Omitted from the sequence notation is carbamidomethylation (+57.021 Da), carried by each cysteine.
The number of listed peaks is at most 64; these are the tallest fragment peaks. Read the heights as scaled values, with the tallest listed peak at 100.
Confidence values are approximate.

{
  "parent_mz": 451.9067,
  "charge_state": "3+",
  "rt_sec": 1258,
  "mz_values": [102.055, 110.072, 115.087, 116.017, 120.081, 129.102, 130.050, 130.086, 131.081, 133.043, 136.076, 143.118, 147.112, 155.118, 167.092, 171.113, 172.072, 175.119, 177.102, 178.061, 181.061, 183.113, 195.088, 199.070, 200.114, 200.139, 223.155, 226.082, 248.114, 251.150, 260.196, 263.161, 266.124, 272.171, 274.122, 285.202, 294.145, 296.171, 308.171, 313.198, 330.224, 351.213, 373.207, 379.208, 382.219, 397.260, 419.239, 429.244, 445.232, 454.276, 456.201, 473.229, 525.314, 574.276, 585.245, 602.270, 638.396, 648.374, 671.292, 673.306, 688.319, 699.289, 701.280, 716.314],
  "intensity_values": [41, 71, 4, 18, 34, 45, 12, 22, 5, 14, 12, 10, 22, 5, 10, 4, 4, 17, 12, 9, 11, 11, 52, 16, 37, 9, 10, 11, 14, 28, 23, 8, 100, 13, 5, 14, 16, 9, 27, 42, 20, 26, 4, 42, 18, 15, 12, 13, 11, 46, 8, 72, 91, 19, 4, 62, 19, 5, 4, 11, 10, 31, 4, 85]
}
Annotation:
| m/z | ion |
|---|---|
| 147.112 | y1 +K |
| 260.196 | y2 +L |
| 397.260 | y3 +H |
| 454.276 | y4 +G |
| 525.314 | y5 +A |
| 263.161 | y5(2+) |
| 638.396 | y6 +I |
| 200.114 | b1 +[+43.0058]-R |
| 313.198 | b2 +L |
| 473.229 | b3 +C |
| 602.270 | b4 +E |
| 716.314 | b5 +N |
| 129.102 | y1-H2O |
| 130.086 | y1-NH3 |
| 296.171 | b2-NH3 |
| 456.201 | b3-NH3 |
| 585.245 | b4-NH3 |
| 699.289 | b5-NH3 |
| 285.202 | a2 |
| 445.232 | a3 |
| 574.276 | a4 |
| 688.319 | a5 |
| 167.092 | internal GH-CO |
| 195.088 | internal GH |
| 223.155 | internal HL-CO |
| 251.150 | internal HL |
| 266.124 | internal AGH |
| 274.122 | internal LC |
| 308.171 | internal GHL |
| 379.208 | internal IAGH |
| 102.055 | imm. E |
| 110.072 | imm. H |
| 133.043 | imm. C(cam) |
Sequence: [+43.0058]-RLCENIAGHLK
Est. probability: 99%
Chemical formula: C56H96N20O17S; Error: -0.0 ppm; Backbone bonds with an ion: 10 of 10; Species: Homo sapiens; Neutral mass: 1352.698 Da

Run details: The sample was taken from Homo sapiens. Recorded for this sample: material: lung tissue; clinical group: adjacent non-tumor lung; method: label-free LC-MS/MS, Q Exactive, basic reversed-phase fractionation; fraction: bRPLC fraction 06. Enzyme: trypsin. Ions fragmented via HCD.